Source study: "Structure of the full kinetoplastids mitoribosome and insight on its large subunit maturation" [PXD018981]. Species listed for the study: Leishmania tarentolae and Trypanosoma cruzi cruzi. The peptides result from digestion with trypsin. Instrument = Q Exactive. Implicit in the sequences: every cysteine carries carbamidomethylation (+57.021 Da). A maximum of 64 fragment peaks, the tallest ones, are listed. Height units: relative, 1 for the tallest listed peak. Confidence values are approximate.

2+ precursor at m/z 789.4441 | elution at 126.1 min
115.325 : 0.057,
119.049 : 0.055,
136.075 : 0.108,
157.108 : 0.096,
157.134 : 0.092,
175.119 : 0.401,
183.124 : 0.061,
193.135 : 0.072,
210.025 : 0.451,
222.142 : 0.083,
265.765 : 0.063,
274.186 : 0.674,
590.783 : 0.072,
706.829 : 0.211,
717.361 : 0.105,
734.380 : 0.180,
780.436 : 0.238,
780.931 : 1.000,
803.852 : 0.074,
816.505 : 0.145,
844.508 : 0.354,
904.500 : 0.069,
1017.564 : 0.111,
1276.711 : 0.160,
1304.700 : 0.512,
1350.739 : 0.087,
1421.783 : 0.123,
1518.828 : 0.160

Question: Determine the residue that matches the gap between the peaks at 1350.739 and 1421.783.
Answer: The match is alanine (A): gap 71.044, residue mass 71.037.

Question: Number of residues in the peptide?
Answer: A total of 14 residues.

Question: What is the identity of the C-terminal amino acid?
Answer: Arginine, i.e. R.

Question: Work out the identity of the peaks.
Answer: 157.108 (y1-H2O+), 175.119 (y1+), 274.186 (y2+), 717.361 (y6-NH3+), 734.380 (y6+), 780.436 (parent-H2O++), 780.931 (parent-NH3++), 816.505 (a8+), 844.508 (b8+), 904.500 (y8+), 1017.564 (y9+), 1276.711 (a12+), 1304.700 (b12+), 1350.739 (y12+), 1421.783 (y13+)

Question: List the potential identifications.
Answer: RASFVLGIPFSEVR
Estimated confidence: 0.99
Lower-ranked matches: -